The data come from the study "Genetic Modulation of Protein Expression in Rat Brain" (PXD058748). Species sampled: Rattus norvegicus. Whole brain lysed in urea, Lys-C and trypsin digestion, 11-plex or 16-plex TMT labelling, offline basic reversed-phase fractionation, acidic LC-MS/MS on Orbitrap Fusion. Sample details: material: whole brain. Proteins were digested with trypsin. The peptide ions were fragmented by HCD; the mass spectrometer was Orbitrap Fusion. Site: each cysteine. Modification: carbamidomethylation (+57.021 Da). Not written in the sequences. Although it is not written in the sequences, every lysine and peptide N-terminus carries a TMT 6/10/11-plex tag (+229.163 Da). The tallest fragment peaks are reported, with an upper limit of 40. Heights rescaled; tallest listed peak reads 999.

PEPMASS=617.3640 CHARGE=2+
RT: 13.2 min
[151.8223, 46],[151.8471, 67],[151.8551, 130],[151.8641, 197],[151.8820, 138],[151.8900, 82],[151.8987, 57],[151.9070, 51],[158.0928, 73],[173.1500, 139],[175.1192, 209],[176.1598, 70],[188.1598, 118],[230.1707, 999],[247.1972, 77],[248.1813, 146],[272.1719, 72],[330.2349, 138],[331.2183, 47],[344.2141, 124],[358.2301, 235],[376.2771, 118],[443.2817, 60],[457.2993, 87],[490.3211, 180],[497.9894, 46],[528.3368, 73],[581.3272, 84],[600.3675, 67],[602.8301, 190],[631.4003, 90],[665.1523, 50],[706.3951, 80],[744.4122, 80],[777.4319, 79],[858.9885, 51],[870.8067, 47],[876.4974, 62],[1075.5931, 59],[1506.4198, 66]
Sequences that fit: {"QVATDNK": "95%"}
Modified residues: only the fixed ones
Calculated monoisotopic mass: 1232.7130 Da
Explained intensity: 45%
Cleavages seen: 5 of 6
Protein: Rho guanine nucleotide exchange factor 12 (Arhgef12, Q5BMA6)
Species: Rattus norvegicus
Annotated peaks:
376.2771,y1+ +K
490.3211,y2+ +N
706.3951,y4+ +TD
777.4319,y5+ +A
876.4974,y6+ +V
358.2301,b1+ +Q
457.2993,b2+ +V
528.3368,b3+ +A
744.4122,b5+ +TD
330.2349,a1+
230.1707,cleaved tag